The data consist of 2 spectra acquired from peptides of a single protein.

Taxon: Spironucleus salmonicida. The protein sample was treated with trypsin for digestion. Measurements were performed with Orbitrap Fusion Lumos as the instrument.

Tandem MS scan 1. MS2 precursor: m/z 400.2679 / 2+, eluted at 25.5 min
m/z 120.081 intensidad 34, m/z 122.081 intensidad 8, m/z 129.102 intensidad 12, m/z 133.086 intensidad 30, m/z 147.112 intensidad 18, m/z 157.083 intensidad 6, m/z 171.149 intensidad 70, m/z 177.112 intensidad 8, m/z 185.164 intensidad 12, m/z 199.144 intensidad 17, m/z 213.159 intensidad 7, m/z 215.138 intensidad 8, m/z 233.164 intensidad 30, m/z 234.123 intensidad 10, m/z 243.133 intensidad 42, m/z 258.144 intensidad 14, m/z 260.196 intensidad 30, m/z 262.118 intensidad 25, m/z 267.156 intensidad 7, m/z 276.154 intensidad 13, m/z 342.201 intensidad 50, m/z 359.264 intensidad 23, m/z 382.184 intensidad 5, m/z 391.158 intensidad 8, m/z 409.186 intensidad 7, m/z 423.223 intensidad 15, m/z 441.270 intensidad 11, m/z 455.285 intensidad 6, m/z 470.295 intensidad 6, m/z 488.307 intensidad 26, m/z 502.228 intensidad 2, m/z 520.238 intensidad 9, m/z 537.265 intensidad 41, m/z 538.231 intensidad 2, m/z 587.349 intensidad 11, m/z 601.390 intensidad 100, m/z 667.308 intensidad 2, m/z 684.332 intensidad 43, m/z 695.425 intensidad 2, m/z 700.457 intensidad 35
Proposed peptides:
1. VVIEVLK - 99%
Annotated peaks:
m/z 120.081 intensidad 34 unassigned, m/z 122.081 intensidad 8 unassigned, m/z 129.102 intensidad 12 y1-H2O, m/z 133.086 intensidad 30 unassigned, m/z 147.112 intensidad 18 y1, m/z 157.083 intensidad 6 unassigned, m/z 171.149 intensidad 70 a2, m/z 177.112 intensidad 8 unassigned, m/z 185.164 intensidad 12 VI-CO internal, m/z 199.144 intensidad 17 b2, m/z 213.159 intensidad 7 VI internal, m/z 215.138 intensidad 8 IE-CO internal, m/z 233.164 intensidad 30 unassigned, m/z 234.123 intensidad 10 unassigned, m/z 243.133 intensidad 42 IE internal, m/z 258.144 intensidad 14 unassigned, m/z 260.196 intensidad 30 y2, m/z 262.118 intensidad 25 unassigned, m/z 267.156 intensidad 7 unassigned, m/z 276.154 intensidad 13 unassigned, m/z 342.201 intensidad 50 VIE internal, m/z 359.264 intensidad 23 y3, m/z 382.184 intensidad 5 unassigned, m/z 391.158 intensidad 8 unassigned, m/z 409.186 intensidad 7 unassigned, m/z 423.223 intensidad 15 unassigned, m/z 441.270 intensidad 11 b4, m/z 455.285 intensidad 6 IEVL internal, m/z 470.295 intensidad 6 y4-H2O, m/z 488.307 intensidad 26 y4, m/z 502.228 intensidad 2 unassigned, m/z 520.238 intensidad 9 unassigned, m/z 537.265 intensidad 41 unassigned, m/z 538.231 intensidad 2 unassigned, m/z 587.349 intensidad 11 unassigned, m/z 601.390 intensidad 100 y5, m/z 667.308 intensidad 2 unassigned, m/z 684.332 intensidad 43 unassigned, m/z 695.425 intensidad 2 unassigned, m/z 700.457 intensidad 35 y6

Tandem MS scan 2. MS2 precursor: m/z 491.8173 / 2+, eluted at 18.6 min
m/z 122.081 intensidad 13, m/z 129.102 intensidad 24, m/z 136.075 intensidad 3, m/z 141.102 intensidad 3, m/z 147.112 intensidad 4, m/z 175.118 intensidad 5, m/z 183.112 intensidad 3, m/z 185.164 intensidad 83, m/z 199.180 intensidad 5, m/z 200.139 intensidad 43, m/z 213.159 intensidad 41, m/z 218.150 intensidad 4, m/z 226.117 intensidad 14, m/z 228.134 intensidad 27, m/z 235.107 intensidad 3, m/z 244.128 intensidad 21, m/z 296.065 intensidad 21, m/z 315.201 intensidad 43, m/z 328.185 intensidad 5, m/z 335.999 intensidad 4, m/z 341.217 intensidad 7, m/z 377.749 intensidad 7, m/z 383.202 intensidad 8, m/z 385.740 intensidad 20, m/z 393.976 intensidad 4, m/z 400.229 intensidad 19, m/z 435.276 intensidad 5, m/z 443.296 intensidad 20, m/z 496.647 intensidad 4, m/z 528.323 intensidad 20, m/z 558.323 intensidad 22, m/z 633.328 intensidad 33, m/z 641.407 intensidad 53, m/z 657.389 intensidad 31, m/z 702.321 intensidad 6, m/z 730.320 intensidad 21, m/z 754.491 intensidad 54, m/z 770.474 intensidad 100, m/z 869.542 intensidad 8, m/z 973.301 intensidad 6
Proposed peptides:
1. IVLVDKPAK - 99%
Annotated peaks:
m/z 122.081 intensidad 13 unassigned, m/z 129.102 intensidad 24 y1-H2O, m/z 136.075 intensidad 3 unassigned, m/z 141.102 intensidad 3 unassigned, m/z 147.112 intensidad 4 y1, m/z 175.118 intensidad 5 unassigned, m/z 183.112 intensidad 3 unassigned, m/z 185.164 intensidad 83 a2, m/z 199.180 intensidad 5 unassigned, m/z 200.139 intensidad 43 y2-H2O, m/z 213.159 intensidad 41 b2, m/z 218.150 intensidad 4 y2, m/z 226.117 intensidad 14 unassigned, m/z 228.134 intensidad 27 unassigned, m/z 235.107 intensidad 3 unassigned, m/z 244.128 intensidad 21 DK internal, m/z 296.065 intensidad 21 unassigned, m/z 315.201 intensidad 43 y3, m/z 328.185 intensidad 5 LVD internal, m/z 335.999 intensidad 4 unassigned, m/z 341.217 intensidad 7 unassigned, m/z 377.749 intensidad 7 unassigned, m/z 383.202 intensidad 8 unassigned, m/z 385.740 intensidad 20 y7 2+, m/z 393.976 intensidad 4 unassigned, m/z 400.229 intensidad 19 unassigned, m/z 435.276 intensidad 5 y8 2+, m/z 443.296 intensidad 20 y4, m/z 496.647 intensidad 4 unassigned, m/z 528.323 intensidad 20 unassigned, m/z 558.323 intensidad 22 y5, m/z 633.328 intensidad 33 unassigned, m/z 641.407 intensidad 53 unassigned, m/z 657.389 intensidad 31 y6, m/z 702.321 intensidad 6 unassigned, m/z 730.320 intensidad 21 unassigned, m/z 754.491 intensidad 54 unassigned, m/z 770.474 intensidad 100 y7, m/z 869.542 intensidad 8 y8, m/z 973.301 intensidad 6 unassigned

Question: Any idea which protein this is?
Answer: Dynein heavy chain (SS50377_12114, V6LU11).